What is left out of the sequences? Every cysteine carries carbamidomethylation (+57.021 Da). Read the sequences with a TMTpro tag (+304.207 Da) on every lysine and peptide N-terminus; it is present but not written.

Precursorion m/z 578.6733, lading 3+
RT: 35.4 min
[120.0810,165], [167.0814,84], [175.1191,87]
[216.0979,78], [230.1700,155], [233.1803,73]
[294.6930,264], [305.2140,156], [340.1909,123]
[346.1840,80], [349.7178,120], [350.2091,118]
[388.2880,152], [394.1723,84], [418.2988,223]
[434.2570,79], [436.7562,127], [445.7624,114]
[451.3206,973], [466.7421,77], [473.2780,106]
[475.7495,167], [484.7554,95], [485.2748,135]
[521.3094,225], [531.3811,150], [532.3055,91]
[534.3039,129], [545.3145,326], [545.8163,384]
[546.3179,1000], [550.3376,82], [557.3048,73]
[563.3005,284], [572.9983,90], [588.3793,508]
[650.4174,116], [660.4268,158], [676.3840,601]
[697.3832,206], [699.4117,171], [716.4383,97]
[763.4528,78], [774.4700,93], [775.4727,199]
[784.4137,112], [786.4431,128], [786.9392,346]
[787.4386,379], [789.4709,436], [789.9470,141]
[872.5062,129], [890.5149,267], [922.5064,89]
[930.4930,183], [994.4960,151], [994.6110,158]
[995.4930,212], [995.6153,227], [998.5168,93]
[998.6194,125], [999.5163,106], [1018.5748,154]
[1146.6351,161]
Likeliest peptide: EELLTQQHK (confident)
Molecular formula: C64[13C]14H130N16[15N]4O23 | Error: +0.7 ppm | Bonds covered: 8 of 8 | Order not fixed by the main ion series: none
Fragment assignments: y2++ (294.6930), whole tag (305.2140), y3-NH3++ (350.2091), b1 (434.2570), y1 (451.3206), y5++ (473.2780), y6-NH3++ (521.3094), b2 (563.3005), precursor-NH3+++ (572.9983), y2 (588.3793), b3 (676.3840), y3-NH3 (699.4117), y3 (716.4383), b4 (789.4709), b5-H2O (872.5062), b5 (890.5149), b6 (1018.5748), b7 (1146.6351)

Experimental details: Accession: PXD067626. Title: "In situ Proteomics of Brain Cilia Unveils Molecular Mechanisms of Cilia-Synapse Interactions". The sample is from Mus musculus. Recorded for this sample: extract: streptavidin-enriched biotinylated proteins; fraction: fraction 5. Peptides were produced with trypsin as the protease. The data were collected using HCD fragmentation.